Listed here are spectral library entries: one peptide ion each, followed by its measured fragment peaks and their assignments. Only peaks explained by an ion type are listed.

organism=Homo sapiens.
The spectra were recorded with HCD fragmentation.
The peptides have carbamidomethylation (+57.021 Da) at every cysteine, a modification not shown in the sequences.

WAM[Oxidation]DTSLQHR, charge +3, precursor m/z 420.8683
* 110.072,19 (imm. H)
* 159.093,100 (imm. W)
* 175.121,45 (y(1))
* 189.089,4 (internal TS)
* 212.108,5 (y(3)-NH3++)
* 219.082,7 (internal AM[Oxidation])
* 230.131,9 (a(2))
* 263.071,8 (internal M[Oxidation]D)
* 312.180,60 (y(2))
* 371.207,20 (y(6)++)
* 415.194,23 (p-NH3+++)
* 423.212,11 (y(3)-NH3)
* 428.720,7 (y(7)++)
* 440.241,78 (y(3))
* 470.238,7 (y(8)-CH4SO++)
* 470.741,8 (y(8)-CH4SO++ M+1)
* 502.240,8 (y(8)++)
* 502.740,9 (y(8)++ M+1)
* 505.758,25 (y(9)-CH4SO++)
* 506.260,28 (y(9)-CH4SO++ M+1)
* 537.758,33 (y(9)++)
* 553.324,51 (y(4))
* 640.357,44 (y(5))
* 741.409,32 (y(6))
* 838.419,6 (y(7)-H2O)
* 856.434,52 (y(7))
Match confidence: 99%

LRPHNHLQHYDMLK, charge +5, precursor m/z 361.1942
* 110.072,78 (imm. H)
* 129.103,31 (y(1)-H2O)
* 130.087,27 (y(1)-NH3)
* 136.077,100 (imm. Y)
* 147.114,32 (y(1))
* 175.120,7 (b(3)-H2O++)
* 235.121,15 (internal PH)
* 247.075,6 (internal DM)
* 253.168,27 (b(2)-NH3)
* 260.199,23 (y(2))
* 270.195,11 (b(2))
* 279.100,8 (internal YD)
* 309.680,8 (b(5)++)
* 378.210,24 (b(6)++)
* 391.239,13 (y(3))
* 433.551,6 (y(10)+++)
* 434.752,17 (b(7)++)
* 458.725,15 (y(7)-H2O++)
* 471.241,83 (b(11)+++)
* 479.239,5 (y(11)+++)
* 498.782,35 (b(8)++)
* 504.310,13 (b(4))
* 506.269,18 (y(4))
* 567.312,12 (b(9)++)
* 618.352,16 (b(5))
* 669.330,8 (y(5))
* 706.355,11 (b(11)++)
* 755.416,6 (b(6))
* 996.559,5 (b(8))
Match confidence: 99%

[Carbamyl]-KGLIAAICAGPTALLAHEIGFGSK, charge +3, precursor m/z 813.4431
* 185.128,13 (internal IA)
* 212.102,22 (b(2)-NH3)
* 229.130,20 (b(2))
* 256.165,12 (internal IAA)
* 284.195,12 (internal GLI)
* 291.166,15 (y(3))
* 325.185,100 (b(3)-NH3)
* 342.212,81 (b(3))
* 345.158,9 (internal AIC)
* 355.233,10 (internal GLIA)
* 455.295,11 (b(4))
* 495.255,34 (y(5))
* 509.307,16 (b(5)-NH3)
* 580.344,23 (b(6)-NH3)
* 608.338,20 (y(6))
* 720.891,18 (y(14)++)
* 737.379,19 (y(7))
* 749.404,42 (y(15)++)
* 784.923,29 (y(16)++)
* 856.431,21 (y(8)-H2O)
* 864.937,60 (y(17)++)
* 874.438,38 (y(8))
* 921.479,41 (y(18)++)
* 945.477,63 (y(9))
* 956.996,37 (y(19)++)
* 992.516,57 (y(20)++)
* 1049.056,12 (y(21)++)
* 1058.558,38 (y(10))
* 1171.641,24 (y(11))
* 1242.680,12 (y(12))
* 1440.776,25 (y(14))
* 1497.798,29 (y(15))
* 1568.835,15 (y(16))
Match confidence: 95%

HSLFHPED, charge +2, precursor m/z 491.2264
* 102.055,4 (imm. E)
* 110.071,100 (imm. H)
* 120.081,5 (imm. F)
* 134.045,2 (y(1))
* 183.112,1 (internal SL-H2O)
* 197.103,1 (a(2))
* 199.107,15 (internal PE-CO)
* 201.123,1 (internal SL)
* 225.098,16 (b(2))
* 227.102,29 (internal PE)
* 235.118,1 (internal HP)
* 245.076,12 (y(2)-H2O)
* 263.087,7 (y(2))
* 311.657,6 (b(5)++)
* 320.172,1 (b(3)-H2O)
* 338.182,7 (b(3))
* 342.127,6 (y(3)-H2O)
* 360.139,60 (y(3))
* 398.217,6 (internal LFH)
* 415.700,4 (b(7)-H2O++)
* 424.704,11 (b(7)++)
* 457.253,8 (a(4))
* 467.241,3 (b(4)-H2O)
* 479.184,4 (y(4)-H2O)
* 482.219,18 (p-H2O++)
* 485.250,21 (b(4))
* 497.199,4 (y(4))
* 594.313,19 (a(5))
* 604.295,8 (b(5)-H2O)
* 622.306,23 (b(5))
* 644.264,1 (y(5))
* 757.351,4 (y(6))
* 844.381,13 (y(7))
Match confidence: 99%